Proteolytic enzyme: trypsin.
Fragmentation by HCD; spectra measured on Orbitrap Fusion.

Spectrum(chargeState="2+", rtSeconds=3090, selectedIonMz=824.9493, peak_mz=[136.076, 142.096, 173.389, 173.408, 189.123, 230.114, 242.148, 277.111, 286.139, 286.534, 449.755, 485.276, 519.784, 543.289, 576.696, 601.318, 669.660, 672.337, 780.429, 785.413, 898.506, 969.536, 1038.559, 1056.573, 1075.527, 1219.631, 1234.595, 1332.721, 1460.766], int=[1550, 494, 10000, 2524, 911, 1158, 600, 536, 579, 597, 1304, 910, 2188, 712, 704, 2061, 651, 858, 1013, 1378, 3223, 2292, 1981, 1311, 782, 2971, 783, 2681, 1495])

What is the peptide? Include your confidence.
RSDALELIASYLQVA
Probability correct: 99%

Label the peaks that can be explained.
898.51 b8
1219.63 b11
1332.72 b12
969.54 b9
519.78 b10-H2O 2+
601.32 b11-H2O 2+
1038.56 b10-H2O
136.08 imm Y
1460.77 b13
785.41 b7
1056.57 b10
449.76 b8 2+
780.43 b14 2+
189.12 y2
485.28 b9 2+
672.34 b6
543.29 b5
242.15 internal LQ